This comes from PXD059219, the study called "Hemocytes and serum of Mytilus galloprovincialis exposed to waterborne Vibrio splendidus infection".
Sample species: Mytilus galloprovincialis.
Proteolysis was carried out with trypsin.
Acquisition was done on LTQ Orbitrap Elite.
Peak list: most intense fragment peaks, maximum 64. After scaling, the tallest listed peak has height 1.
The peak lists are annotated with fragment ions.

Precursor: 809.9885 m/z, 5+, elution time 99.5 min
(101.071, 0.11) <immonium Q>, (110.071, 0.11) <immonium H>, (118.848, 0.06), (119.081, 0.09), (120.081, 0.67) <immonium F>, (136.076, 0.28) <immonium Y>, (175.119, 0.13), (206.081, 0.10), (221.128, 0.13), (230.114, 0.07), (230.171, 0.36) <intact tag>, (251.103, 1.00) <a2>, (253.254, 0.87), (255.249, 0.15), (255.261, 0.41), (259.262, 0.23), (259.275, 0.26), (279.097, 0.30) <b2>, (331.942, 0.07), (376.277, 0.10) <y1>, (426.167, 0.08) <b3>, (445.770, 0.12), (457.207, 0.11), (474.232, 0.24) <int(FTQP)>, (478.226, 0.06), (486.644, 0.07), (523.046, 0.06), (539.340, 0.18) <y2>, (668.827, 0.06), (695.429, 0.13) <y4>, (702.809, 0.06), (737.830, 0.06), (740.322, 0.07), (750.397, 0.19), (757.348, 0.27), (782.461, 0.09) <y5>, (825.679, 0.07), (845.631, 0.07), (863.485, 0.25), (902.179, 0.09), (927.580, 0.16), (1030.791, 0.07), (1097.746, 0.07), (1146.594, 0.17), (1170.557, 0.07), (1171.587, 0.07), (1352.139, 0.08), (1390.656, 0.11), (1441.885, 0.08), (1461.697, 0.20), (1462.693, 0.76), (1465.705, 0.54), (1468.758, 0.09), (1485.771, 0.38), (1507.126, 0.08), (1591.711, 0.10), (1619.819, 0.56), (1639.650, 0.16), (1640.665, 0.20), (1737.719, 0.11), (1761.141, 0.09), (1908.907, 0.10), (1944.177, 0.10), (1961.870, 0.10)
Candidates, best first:
1. DYFTQPSTC(cam)HEGRPIDC(cam)NDIPDK(tmt)C(cam)QSGVYK(tmt) - 0.60